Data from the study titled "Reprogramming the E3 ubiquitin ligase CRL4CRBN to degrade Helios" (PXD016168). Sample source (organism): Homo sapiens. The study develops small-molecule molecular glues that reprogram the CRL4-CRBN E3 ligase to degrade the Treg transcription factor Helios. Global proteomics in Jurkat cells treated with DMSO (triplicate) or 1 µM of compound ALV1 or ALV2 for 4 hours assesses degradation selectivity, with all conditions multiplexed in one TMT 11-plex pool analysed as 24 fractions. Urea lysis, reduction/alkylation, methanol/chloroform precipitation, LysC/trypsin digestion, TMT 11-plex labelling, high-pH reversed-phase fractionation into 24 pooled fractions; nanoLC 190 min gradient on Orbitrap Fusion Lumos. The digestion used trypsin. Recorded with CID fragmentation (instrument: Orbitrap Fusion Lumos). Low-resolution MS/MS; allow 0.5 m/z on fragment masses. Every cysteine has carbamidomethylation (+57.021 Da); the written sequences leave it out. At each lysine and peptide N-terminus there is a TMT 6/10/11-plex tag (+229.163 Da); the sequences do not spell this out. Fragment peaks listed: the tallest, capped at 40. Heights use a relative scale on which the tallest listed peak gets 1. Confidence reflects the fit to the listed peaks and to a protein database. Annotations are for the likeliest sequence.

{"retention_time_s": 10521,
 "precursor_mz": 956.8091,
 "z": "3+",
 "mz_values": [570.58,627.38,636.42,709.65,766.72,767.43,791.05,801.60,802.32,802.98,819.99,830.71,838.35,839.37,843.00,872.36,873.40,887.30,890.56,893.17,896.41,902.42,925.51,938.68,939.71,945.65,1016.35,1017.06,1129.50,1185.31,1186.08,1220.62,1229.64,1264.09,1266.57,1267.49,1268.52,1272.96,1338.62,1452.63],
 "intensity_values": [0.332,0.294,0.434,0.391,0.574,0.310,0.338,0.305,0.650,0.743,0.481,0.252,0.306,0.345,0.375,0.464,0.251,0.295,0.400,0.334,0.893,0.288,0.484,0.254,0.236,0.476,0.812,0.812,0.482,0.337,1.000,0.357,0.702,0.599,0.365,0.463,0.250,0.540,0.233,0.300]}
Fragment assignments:
636.42,a3
709.65,b10^2+
766.72,b11^2+
802.32,b12^2+
830.71,b13^2+
838.35,y7
872.36,b5
873.40,b5 M+1
1016.35,b16^2+
1185.31,b19^2+
1266.57,y11
Top hit: WFTHASPTLFNAGTNRPQLSSCF
How sure: medium
Could also be: none found
Precursor neutral mass: 2867.405 Da